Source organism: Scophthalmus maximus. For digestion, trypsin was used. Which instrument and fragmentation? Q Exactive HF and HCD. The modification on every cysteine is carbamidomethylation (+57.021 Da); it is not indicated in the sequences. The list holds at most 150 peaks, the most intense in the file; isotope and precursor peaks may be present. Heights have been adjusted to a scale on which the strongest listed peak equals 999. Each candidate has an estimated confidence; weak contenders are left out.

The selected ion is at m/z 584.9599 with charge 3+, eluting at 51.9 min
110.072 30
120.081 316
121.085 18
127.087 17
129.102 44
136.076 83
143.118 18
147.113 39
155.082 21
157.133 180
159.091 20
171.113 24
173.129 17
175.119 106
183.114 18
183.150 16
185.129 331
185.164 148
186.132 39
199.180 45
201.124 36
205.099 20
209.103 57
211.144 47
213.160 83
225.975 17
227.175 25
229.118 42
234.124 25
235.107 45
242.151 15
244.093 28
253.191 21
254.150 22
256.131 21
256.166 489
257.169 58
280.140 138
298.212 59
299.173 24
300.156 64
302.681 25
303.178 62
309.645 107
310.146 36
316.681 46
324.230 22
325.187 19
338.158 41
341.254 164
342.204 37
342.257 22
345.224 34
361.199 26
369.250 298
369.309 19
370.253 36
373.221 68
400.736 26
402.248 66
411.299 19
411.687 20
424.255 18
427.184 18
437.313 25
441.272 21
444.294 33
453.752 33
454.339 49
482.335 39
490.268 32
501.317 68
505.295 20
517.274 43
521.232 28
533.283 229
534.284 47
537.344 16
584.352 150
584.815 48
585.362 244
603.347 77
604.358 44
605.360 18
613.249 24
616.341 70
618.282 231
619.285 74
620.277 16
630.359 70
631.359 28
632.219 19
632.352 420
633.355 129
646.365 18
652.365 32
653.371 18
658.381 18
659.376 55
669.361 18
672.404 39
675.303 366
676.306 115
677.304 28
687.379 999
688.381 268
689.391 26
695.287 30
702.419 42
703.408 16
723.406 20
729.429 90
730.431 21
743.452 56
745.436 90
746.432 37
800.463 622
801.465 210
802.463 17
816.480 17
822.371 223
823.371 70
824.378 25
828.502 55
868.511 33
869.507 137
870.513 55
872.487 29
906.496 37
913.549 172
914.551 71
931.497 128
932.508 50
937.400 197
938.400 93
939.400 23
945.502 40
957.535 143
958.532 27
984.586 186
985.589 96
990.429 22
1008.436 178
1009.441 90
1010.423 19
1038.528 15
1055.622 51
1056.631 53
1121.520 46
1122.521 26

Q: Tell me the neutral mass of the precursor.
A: That works out to 1751.858 Da: (m/z − 1.00728) × 3.

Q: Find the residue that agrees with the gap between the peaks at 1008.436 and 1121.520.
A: Gap of 113.084 observed, consistent with residue mass 113.084 for leucine or isoleucine (L/I).

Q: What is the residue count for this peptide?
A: 16 residues in total.

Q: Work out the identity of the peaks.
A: y1 +R = 175.119; y2 +W = 361.199; y3 +C = 521.232; y4 +P = 618.282; y4^2 = 309.645; y5 +G = 675.303; y5^2 = 338.158; y6 +F = 822.371; y6^2 = 411.687; y7 +D = 937.400; y8 +A = 1008.436; y9 +L = 1121.520; b2 +AH = 209.103; b3 +A = 280.140; b6 +PGV = 533.283; b7 +V = 632.352; b7^2 = 316.681; b8 +L = 745.436; b8^2 = 373.221; b9 +A = 816.480; b10 +D = 931.497; y8-H2O = 990.429; a7 = 604.358; internal PGV = 254.150; internal GVV = 256.166; internal LAD = 300.156; internal APGV = 325.187; internal GVVL = 369.250; H immonium = 110.072; F immonium = 120.081; W immonium = 159.091; F immonium M+1 = 121.085; internal GVV M+1 = 257.169; y4^2 M+1 = 310.146; internal GVVL M+1 = 370.253; b6 M+1 = 534.284; a7 M+1 = 605.360; y4 M+1 = 619.285; b7 M+1 = 633.355; y5 M+1 = 676.306; y5 M+2 = 677.304; b8 M+1 = 746.432; y6 M+1 = 823.371; y6 M+2 = 824.378; b10 M+1 = 932.508; y7 M+1 = 938.400; y7 M+2 = 939.400; y8 M+1 = 1009.441; y9 M+1 = 1122.521

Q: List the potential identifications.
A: AHAPGVVLADFGPCWR (confidence 99%)
Another precursor seems to contribute: LVEVLVNLDR, 2+, precursor 585.35. Ions: b2 = 213.160; b3 = 342.204; b4 = 441.272; y4 = 517.274; y5 = 616.341; y6 = 729.429; y8 = 957.535